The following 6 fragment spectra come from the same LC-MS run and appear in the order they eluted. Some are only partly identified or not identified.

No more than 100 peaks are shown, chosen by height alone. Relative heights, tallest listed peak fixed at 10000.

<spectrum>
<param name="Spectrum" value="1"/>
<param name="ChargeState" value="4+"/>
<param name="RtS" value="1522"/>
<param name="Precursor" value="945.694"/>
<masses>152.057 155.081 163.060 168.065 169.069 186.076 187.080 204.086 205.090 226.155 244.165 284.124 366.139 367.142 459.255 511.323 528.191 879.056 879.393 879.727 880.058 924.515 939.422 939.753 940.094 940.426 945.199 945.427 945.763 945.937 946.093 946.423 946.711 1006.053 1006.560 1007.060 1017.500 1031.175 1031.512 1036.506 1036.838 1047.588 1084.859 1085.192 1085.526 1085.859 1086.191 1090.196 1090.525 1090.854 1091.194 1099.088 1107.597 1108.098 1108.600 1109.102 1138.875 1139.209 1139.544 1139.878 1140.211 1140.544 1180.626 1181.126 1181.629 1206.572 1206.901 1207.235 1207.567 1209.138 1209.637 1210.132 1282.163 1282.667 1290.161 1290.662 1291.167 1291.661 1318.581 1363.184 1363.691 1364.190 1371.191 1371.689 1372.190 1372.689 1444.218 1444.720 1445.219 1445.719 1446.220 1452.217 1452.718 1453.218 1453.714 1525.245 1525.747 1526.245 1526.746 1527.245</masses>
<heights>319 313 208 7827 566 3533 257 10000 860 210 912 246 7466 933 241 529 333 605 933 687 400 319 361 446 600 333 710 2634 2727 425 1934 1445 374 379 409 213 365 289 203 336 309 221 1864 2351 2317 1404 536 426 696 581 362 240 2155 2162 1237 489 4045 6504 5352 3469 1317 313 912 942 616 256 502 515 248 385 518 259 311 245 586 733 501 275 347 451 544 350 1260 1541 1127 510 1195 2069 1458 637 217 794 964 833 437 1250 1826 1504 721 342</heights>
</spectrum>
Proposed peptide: KLHINHNN[Glycan:HexNAc4Hex5Fuc1]LTESVGPLPK
ID confidence: high
Calculated mass: 3778.7406 Da
Intensity explained: 46%
Order not shown by the fragments: K1-V13, G14-L16, P17-K18
Peaks accounted for: 155.081 is int. GP, 168.065 is oxonium HexNAc-2H2O, 169.069 is oxonium HexNAc-2H2O iso1, 186.076 is oxonium HexNAc-H2O, 187.080 is oxonium HexNAc-H2O iso1, 204.086 is oxonium HexNAc, 205.090 is oxonium HexNAc iso1, 226.155 is y2-H2O, 244.165 is y2, 366.139 is oxonium HexHexNAc, 367.142 is oxonium HexHexNAc iso1, 511.323 is y5, 528.191 is oxonium Hex2HexNAc, 1006.053 is Y0(2+), 1006.560 is Y0(2+) iso1, 1007.060 is Y0(2+) iso2, 1107.597 is Y1(2+), 1108.098 is Y1(2+) iso1, 1108.600 is Y1(2+) iso2, 1109.102 is Y1(2+) iso3, 1180.626 is Y1+Fuc(2+), 1181.126 is Y1+Fuc(2+) iso1, 1181.629 is Y1+Fuc(2+) iso2, 1209.138 is Y2(2+), 1209.637 is Y2(2+) iso1, 1210.132 is Y2(2+) iso2, 1282.163 is Y2+Fuc(2+), 1282.667 is Y2+Fuc(2+) iso1, 1290.161 is Y3(2+), 1290.662 is Y3(2+) iso1, 1291.167 is Y3(2+) iso2, 1291.661 is Y3(2+) iso3, 1371.191 is Y4(2+), 1371.689 is Y4(2+) iso1, 1372.190 is Y4(2+) iso2, 1372.689 is Y4(2+) iso3, 1452.217 is Y5(2+), 1452.718 is Y5(2+) iso1, 1453.218 is Y5(2+) iso2, 1453.714 is Y5(2+) iso3

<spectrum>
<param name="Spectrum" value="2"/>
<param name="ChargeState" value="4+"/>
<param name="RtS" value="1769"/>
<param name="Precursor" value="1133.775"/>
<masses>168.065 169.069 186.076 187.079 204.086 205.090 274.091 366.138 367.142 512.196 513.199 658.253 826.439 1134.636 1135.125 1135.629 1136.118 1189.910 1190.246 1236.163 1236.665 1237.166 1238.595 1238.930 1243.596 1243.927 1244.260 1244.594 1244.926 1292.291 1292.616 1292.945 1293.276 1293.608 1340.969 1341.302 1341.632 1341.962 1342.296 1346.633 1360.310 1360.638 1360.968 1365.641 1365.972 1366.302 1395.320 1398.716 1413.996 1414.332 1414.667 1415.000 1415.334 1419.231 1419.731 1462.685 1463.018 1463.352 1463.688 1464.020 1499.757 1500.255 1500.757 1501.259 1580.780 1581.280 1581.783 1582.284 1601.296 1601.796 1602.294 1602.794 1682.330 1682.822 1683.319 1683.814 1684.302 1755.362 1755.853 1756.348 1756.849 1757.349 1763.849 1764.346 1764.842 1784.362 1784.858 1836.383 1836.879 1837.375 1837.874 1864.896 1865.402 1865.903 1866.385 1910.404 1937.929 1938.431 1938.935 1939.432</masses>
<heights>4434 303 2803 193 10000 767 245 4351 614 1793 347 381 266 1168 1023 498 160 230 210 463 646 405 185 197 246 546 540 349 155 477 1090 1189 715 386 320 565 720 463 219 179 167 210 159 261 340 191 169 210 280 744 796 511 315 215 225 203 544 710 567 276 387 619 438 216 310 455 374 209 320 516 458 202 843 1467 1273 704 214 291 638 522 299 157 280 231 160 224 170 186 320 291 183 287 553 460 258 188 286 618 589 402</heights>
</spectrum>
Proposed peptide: VVTVAALGTNISIHKDEIGK carrying about 2467 Da of N-glycan of unsettled composition
ID confidence: high
Peaks accounted for: 168.065 is oxonium HexNAc-2H2O, 169.069 is oxonium HexNAc-2H2O iso1, 186.076 is oxonium HexNAc-H2O, 187.079 is oxonium HexNAc-H2O iso1, 204.086 is oxonium HexNAc, 205.090 is oxonium HexNAc iso1, 366.138 is oxonium HexHexNAc, 367.142 is oxonium HexHexNAc iso1, 512.196 is oxonium HexHexNAcFuc, 513.199 is oxonium HexHexNAcFuc iso1, 826.439 is y7, 1236.163 is Y2(2+), 1236.665 is Y2(2+) iso1, 1237.166 is Y2(2+) iso2

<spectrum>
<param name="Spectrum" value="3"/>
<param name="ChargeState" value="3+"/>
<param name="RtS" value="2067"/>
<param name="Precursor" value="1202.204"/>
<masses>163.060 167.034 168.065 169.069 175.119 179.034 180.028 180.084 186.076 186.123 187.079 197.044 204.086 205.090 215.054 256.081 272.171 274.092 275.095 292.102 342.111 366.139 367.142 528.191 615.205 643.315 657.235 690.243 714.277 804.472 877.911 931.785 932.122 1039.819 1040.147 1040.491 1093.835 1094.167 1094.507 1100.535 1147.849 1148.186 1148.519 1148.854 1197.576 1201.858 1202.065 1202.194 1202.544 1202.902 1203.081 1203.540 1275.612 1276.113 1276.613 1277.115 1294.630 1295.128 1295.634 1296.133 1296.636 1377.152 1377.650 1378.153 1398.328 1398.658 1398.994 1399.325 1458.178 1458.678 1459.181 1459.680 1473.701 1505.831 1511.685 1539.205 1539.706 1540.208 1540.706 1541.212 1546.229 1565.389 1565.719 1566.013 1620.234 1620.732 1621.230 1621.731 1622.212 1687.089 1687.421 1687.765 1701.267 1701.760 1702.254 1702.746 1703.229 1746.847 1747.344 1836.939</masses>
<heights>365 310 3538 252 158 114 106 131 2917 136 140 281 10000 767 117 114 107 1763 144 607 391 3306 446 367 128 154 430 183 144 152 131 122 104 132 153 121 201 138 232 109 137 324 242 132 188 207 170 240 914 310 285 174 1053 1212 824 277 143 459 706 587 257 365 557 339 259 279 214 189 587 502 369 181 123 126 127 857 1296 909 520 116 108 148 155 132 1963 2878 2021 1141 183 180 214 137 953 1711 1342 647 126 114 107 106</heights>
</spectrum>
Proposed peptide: no reliable match

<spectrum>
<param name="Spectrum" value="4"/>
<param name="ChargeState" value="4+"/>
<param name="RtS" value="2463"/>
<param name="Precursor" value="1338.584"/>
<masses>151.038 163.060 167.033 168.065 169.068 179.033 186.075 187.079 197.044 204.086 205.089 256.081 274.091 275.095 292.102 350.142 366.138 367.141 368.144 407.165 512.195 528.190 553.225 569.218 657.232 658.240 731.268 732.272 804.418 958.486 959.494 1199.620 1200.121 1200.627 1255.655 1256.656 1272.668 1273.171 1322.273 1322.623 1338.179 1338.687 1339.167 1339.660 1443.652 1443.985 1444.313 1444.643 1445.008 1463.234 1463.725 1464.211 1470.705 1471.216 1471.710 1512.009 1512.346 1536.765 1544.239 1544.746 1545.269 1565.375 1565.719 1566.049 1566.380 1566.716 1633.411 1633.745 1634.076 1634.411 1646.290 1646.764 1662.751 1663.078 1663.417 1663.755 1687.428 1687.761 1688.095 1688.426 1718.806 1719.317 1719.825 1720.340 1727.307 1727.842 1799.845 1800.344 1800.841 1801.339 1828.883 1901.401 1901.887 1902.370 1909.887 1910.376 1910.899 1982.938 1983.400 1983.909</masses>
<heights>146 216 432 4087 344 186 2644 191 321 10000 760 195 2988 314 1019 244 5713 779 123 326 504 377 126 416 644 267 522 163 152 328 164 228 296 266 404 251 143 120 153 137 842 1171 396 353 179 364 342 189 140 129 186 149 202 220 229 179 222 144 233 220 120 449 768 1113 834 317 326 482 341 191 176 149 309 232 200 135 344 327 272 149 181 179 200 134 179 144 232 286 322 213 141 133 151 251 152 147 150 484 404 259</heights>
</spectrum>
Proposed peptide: no confident match

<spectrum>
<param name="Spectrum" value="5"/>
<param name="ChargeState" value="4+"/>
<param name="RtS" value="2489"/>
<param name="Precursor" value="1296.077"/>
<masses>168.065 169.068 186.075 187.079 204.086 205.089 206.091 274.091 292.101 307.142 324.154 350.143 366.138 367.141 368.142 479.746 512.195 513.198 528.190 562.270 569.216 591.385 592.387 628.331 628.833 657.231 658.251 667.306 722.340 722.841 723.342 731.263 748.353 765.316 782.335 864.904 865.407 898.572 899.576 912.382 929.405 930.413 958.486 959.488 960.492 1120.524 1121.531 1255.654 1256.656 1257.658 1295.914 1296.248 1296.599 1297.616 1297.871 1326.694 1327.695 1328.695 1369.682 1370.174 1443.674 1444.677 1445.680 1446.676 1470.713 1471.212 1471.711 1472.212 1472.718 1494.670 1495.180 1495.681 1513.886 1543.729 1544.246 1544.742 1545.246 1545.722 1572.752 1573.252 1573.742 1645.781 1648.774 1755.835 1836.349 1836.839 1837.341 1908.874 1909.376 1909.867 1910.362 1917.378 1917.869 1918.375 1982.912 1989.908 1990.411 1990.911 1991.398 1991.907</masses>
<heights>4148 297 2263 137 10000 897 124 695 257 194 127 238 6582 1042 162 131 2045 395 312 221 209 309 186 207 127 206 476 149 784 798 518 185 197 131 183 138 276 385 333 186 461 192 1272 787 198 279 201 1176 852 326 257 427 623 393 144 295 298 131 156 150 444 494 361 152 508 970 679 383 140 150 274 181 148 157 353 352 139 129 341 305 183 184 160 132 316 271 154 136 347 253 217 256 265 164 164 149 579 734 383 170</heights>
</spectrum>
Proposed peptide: NPNNDQVFPNGTLAPSIPIWGGSWR plus an N-glycan near 2442 Da; its composition is open, taking the precursor as the M+2 isotope peak
ID confidence: high
Peaks accounted for: 168.065 is oxonium HexNAc-2H2O, 169.068 is oxonium HexNAc-2H2O iso1, 186.075 is oxonium HexNAc-H2O, 187.079 is oxonium HexNAc-H2O iso1, 204.086 is oxonium HexNAc, 205.089 is oxonium HexNAc iso1, 206.091 is oxonium HexNAc iso2, 366.138 is oxonium HexHexNAc, 367.141 is oxonium HexHexNAc iso1, 368.142 is oxonium HexHexNAc iso2, 479.746 is y8(2+), 512.195 is oxonium HexHexNAcFuc, 513.198 is oxonium HexHexNAcFuc iso1, 528.190 is oxonium Hex2HexNAc, 562.270 is y5, 628.331 is y11(2+), 628.833 is y11(2+) iso1, 748.353 is y6, 765.316 is b7-NH3, 782.335 is b7, 912.382 is b8-NH3, 929.405 is b8, 930.413 is b8 iso1, 958.486 is y8, 959.488 is y8 iso1, 960.492 is y8 iso2, 1255.654 is y11, 1256.656 is y11 iso1, 1257.658 is y11 iso2, 1326.694 is y12, 1327.695 is y12 iso1, 1328.695 is y12 iso2, 1470.713 is Y1(2+), 1471.212 is Y1(2+) iso1, 1471.711 is Y1(2+) iso2, 1472.212 is Y1(2+) iso3, 1543.729 is Y1+Fuc(2+)

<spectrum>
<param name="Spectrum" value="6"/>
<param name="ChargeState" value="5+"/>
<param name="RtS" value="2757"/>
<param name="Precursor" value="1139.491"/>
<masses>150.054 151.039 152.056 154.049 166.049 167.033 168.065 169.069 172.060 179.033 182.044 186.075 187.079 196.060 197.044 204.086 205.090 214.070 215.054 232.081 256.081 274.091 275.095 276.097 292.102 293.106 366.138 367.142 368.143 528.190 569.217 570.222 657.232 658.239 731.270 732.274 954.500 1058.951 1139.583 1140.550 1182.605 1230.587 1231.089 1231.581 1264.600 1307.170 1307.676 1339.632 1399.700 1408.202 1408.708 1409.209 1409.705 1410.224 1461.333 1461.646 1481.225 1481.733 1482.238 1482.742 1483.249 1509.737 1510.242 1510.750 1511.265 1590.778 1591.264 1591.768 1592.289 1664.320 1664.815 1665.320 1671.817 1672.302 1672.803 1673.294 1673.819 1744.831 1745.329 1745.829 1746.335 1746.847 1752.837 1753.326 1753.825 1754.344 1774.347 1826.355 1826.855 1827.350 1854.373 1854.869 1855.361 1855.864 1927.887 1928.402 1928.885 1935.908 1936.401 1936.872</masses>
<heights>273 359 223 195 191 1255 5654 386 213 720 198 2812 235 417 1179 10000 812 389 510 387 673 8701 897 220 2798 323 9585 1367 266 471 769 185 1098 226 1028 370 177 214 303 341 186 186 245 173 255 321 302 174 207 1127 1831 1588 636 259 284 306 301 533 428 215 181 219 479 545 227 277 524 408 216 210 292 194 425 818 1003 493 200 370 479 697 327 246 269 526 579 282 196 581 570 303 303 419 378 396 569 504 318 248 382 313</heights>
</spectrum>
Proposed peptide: AFEN[Glycan:HexNAc6Hex7Fuc1NeuAc2]VTDLQWLILDHNLLENSK
ID confidence: high
Calculated mass: 5692.4230 Da
Intensity explained: 67%
Order not shown by the fragments: A1-I12, L13-D14, H15-K22
Peaks accounted for: 168.065 is oxonium HexNAc-2H2O, 169.069 is oxonium HexNAc-2H2O iso1, 186.075 is oxonium HexNAc-H2O, 187.079 is oxonium HexNAc-H2O iso1, 204.086 is oxonium HexNAc, 205.090 is oxonium HexNAc iso1, 274.091 is oxonium NeuAc-H2O, 275.095 is oxonium NeuAc-H2O iso1, 276.097 is oxonium NeuAc-H2O iso2, 292.102 is oxonium NeuAc, 293.106 is oxonium NeuAc iso1, 366.138 is oxonium HexHexNAc, 367.142 is oxonium HexHexNAc iso1, 368.143 is oxonium HexHexNAc iso2, 528.190 is oxonium Hex2HexNAc, 657.232 is oxonium HexHexNAcNeuAc, 658.239 is oxonium HexHexNAcNeuAc iso1, 954.500 is y8, 1182.605 is y10, 1408.202 is Y1(2+), 1408.708 is Y1(2+) iso1, 1409.209 is Y1(2+) iso2, 1409.705 is Y1(2+) iso3, 1509.737 is Y2(2+), 1510.242 is Y2(2+) iso1, 1510.750 is Y2(2+) iso2, 1511.265 is Y2(2+) iso3, 1590.778 is Y3(2+), 1671.817 is Y4(2+), 1752.837 is Y5(2+), 1753.326 is Y5(2+) iso1, 1753.825 is Y5(2+) iso2

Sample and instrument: The digest was prepared with trypsin. Dissociation method: HCD.